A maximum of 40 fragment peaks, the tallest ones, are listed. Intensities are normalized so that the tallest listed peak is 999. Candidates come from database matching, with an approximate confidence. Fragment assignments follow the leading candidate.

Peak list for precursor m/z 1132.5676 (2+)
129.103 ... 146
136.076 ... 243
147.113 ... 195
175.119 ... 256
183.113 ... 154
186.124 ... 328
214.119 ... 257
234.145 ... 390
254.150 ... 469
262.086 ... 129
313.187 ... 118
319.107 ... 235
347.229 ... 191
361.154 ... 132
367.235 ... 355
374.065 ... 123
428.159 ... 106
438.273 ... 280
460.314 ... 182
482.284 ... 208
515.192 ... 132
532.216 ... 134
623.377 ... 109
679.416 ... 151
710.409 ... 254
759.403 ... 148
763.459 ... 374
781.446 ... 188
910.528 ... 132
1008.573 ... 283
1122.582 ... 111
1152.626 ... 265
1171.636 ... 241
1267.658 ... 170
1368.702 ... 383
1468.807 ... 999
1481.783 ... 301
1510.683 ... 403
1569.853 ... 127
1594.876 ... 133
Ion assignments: y1-H2O (129.103) | imm. Y (136.076) | y1 (147.113) | a2 (186.124) | b2 (214.119) | y2 (234.145) | internal-NM[Oxidation] (262.086) | internal-GNM[Oxidation] (319.107) | y3 (347.229) | y4 (460.314) | b5-NH3 (515.192) | b5 (532.216) | y5 (623.377) | y6 (710.409) | y7 (781.446) | y10 (1008.573) | y11 (1171.636) | y14 (1468.807) | y15 (1569.853)
Best hit: NVGNM[Oxidation]YTPSLYGGLASYLISK (0.99)
Chemical formula: C102H158N24O32S
Theoretical neutral mass: 2263.1195 Da
Error: +0.5 ppm
Matched intensity: 50%
Observed mass: 2263.121 Da

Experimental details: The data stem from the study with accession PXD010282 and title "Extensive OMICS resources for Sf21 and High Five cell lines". The study's record names Spodoptera frugiperda and Trichoplusia ni. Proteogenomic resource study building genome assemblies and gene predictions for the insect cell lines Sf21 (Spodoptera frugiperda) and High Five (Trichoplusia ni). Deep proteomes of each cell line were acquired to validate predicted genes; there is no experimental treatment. Sample conditions: strain: Sf21; material: cells; extract: tryptic peptides, high pH reversed-phase prefractionated; method: MaxQuant Andromeda peak list, HCD FTMS. The protease used was trypsin. Fragment m/z values are singly charged equivalents where a charge could be assigned, and as recorded otherwise.